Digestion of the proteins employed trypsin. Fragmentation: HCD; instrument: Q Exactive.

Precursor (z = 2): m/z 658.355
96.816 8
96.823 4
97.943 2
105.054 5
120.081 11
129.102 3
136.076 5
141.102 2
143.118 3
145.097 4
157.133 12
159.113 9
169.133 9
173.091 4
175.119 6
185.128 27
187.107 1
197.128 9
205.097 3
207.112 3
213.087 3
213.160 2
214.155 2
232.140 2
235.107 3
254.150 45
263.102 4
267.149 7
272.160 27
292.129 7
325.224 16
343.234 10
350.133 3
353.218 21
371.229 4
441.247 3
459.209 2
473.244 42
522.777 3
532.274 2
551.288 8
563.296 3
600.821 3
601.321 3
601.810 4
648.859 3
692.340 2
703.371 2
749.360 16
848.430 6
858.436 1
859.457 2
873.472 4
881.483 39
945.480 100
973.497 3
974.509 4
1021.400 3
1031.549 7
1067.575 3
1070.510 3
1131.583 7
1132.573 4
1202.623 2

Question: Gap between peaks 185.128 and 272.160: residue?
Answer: A gap of 87.032 fits serine (S), residue mass 87.032.

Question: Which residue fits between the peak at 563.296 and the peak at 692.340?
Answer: Gap 129.044: glutamate (E), residue mass 129.043.

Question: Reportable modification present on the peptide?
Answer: Yes, it is modified: oxidation on M10.

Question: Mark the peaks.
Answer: 175.119: y1 +R; 232.140: y2 +G; 563.296: y5 +AM(ox)L; 692.340: y6 +E; 749.360: y7 +G; 848.430: y8 +V; 945.480: y9 +P; 473.244: y9^2; 522.777: y10^2 +V; 1131.583: y11 +S; 1202.623: y12 +A; 601.810: y12^2; 185.128: b2 +IA; 272.160: b3 +S; 371.229: b4 +V; 881.483: y9-CH4SO; 441.247: y9-CH4SO^2; 254.150: b3-H2O; 353.218: b4-H2O; 157.133: a2; 343.234: a4; 159.113: int(SV-CO); 169.133: int(VP-CO); 187.107: int(SV); 197.128: int(VP)

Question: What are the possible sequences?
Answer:
1. IASVPVGEAM(ox)LGR (0.99)

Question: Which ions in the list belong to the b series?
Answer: b2, b3 and b4.

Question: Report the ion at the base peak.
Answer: m/z 945.480 is y9: the last 9 residues (PVGEAMLGR), charge 1+.

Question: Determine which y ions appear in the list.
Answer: y1, y2, y5, y6, y7, y8, y9, y10, y11 and y12.